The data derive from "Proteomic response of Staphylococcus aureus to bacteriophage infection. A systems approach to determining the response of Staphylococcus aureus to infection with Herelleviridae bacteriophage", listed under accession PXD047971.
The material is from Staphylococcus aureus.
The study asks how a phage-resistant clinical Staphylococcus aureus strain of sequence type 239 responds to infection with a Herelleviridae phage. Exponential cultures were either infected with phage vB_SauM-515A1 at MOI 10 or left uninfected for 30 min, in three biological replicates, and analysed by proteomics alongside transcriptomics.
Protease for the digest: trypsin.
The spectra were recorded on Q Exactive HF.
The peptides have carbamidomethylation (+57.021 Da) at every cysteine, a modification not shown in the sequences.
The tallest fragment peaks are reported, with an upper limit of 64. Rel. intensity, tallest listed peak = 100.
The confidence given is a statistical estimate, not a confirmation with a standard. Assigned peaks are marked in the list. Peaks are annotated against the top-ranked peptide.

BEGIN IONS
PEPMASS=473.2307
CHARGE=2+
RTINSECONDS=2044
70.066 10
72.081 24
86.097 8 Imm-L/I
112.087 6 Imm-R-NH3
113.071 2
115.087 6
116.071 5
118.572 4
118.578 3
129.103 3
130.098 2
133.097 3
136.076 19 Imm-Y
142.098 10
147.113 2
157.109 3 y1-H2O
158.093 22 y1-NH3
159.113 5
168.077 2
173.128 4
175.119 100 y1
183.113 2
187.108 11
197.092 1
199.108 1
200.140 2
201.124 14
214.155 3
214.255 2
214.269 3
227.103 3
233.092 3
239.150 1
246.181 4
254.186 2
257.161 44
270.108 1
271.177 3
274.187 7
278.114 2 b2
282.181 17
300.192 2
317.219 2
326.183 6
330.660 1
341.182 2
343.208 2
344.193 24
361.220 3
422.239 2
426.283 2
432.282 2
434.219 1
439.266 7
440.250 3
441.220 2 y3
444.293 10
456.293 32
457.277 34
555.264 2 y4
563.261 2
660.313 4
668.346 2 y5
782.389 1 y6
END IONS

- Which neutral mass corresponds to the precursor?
  944.447 Da, obtained as 2 × (m/z − 1.00728).

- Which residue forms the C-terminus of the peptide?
  Arginine, i.e. R.

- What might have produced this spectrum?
  * YNLNHER | 95%